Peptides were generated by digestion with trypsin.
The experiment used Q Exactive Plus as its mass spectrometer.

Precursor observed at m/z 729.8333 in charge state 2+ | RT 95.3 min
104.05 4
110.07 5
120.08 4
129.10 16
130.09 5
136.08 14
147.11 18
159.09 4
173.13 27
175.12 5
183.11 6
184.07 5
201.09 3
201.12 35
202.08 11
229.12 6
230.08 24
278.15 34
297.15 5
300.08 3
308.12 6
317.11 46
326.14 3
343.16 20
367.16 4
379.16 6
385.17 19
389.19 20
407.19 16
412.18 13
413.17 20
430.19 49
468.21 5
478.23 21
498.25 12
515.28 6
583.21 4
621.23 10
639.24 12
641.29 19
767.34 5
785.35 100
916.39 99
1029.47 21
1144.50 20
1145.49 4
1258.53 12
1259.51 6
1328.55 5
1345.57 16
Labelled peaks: 147.11 is y1 +K; 278.15 is y2 +M; 407.19 is y3 +E; 478.23 is y4 +A; 641.29 is y5 +Y; 785.35 is y7 +GS; 916.39 is y8 +M; 1029.47 is y9 +L; 1144.50 is y10 +D; 1345.57 is y12 +SN; 201.12 is b2 +LS; 430.19 is b4 +ND; 129.10 is y1-H2O; 130.09 is y1-NH3; 389.19 is y3-H2O; 767.34 is y7-H2O; 1328.55 is y12-NH3; 183.11 is b2-H2O; 297.15 is b3-H2O; 412.18 is b4-H2O; 413.17 is b4-NH3; 173.13 is a2; 184.07 is SN-H2O internal; 201.09 is AE internal; 202.08 is SN internal; 229.12 is DL internal; 230.08 is ND internal; 308.12 is GSY internal; 317.11 is SND internal; 343.16 is NDL internal; 379.16 is GSYA internal; 104.05 is imm M; 136.08 is imm Y
Interpretation: LSNDLMGSYAEMK (confident, 99%)
Modifications: none; Molecular formula: C61H99N15O22S2; Theoretical neutral mass: 1457.6531 Da; Explained intensity: 86%; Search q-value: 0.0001; Precursor neutral mass: 1457.652 Da